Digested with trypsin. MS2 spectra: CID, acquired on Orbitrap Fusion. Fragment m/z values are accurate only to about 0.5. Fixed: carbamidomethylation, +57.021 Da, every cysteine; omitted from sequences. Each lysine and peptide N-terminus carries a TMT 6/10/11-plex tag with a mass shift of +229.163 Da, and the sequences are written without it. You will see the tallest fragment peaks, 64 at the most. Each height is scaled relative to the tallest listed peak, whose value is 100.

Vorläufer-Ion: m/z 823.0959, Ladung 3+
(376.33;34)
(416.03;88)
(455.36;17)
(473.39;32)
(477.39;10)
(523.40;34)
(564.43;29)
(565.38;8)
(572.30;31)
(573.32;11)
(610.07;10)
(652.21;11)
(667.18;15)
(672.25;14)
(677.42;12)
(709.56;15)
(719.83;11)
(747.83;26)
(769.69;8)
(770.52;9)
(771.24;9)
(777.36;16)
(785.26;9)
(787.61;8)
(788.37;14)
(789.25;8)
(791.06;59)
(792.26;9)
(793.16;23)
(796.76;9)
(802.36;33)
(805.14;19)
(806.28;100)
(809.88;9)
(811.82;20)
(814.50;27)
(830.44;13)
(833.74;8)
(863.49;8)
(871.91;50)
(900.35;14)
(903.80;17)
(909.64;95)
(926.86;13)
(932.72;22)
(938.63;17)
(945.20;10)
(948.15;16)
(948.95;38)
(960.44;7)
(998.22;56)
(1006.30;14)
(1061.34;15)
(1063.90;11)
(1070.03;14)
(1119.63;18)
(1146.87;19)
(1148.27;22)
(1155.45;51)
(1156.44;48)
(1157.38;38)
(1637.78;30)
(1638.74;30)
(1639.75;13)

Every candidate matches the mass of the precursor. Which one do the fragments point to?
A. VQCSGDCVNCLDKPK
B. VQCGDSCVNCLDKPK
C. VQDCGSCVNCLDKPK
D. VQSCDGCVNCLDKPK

VQDCGSCVNCLDKPK, candidate C. Count of matched b and y ions: 12 for A, 13 for B, 15 for C and 12 for D.

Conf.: high, 99%
Fragment matches:
* 376.33 = y1
* 473.39 = y2
* 830.44 = y3
* 416.03 = y3(2+)
* 610.07 = y6(2+)
* 667.18 = y7(2+)
* 796.76 = y9(2+)
* 948.95 = y12(2+)
* 1006.30 = y13(2+)
* 1070.03 = y14(2+)
* 572.30 = b3
* 1637.78 = b12
* 998.22 = b13(2+)
* 455.36 = y2-H2O
* 787.61 = y9-H2O(2+)
* 573.32 = b3 M+1
* 1638.74 = b12 M+1